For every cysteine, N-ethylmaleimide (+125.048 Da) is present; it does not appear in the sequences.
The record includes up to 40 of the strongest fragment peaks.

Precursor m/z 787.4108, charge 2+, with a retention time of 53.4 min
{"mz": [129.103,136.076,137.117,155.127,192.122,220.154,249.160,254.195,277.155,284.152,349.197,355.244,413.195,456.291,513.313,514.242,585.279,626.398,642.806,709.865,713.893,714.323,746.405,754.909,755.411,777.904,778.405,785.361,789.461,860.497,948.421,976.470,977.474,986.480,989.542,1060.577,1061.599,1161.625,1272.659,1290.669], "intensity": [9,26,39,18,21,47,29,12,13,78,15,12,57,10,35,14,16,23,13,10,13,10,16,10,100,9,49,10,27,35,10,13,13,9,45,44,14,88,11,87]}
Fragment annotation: 155.127 = y1 | 254.195 = y2 | 355.244 = y3 | 456.291 = y4 | 513.313 = y5 | 626.398 = y6 | 789.461 = y7 | 860.497 = y8 | 989.542 = y9 | 1060.577 = y10 | 1161.625 = y11 | 1290.669 = y12 | 713.893 = y13++ | 284.152 = b2 | 413.195 = b3 | 514.242 = b4 | 585.279 = b5 | 714.323 = b6 | 785.361 = b7 | 948.421 = b8 | 137.117 = y1-H2O | 1272.659 = y12-H2O | 220.154 = b2-CH4SO | 349.197 = b3-CH4SO | 755.411 = precursor-CH4SO++ | 778.405 = precursor-H2O++ | 249.160 = internal YL-CO | 277.155 = internal YL | 136.076 = imm(Y)
Interpretation: M[Oxidation]K[Label:13C(6)15N(2)]ETAEAYLGTTVK[Label:13C(6)15N(2)]
Conf.: 0.99
Competing matches: nothing close
Mods: oxidation on M1, a heavy SILAC label on K2 and a heavy SILAC label on K14
Elemental formula: C55[13C]12H112N12[15N]4O24S
Monoisotopic mass: 1572.8040 Da
Share of listed intensity explained: 88%
Observed mass: 1572.807 Da

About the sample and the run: The sample was taken from Drosophila melanogaster. Experimental condition: strain: S2R+; material: cells; silac mix: Hakai knockdown (heavy) vs lacZ control knockdown (light), forward. Protease used: trypsin. The instrument in this experiment was Q Exactive Plus; ions were fragmented by HCD.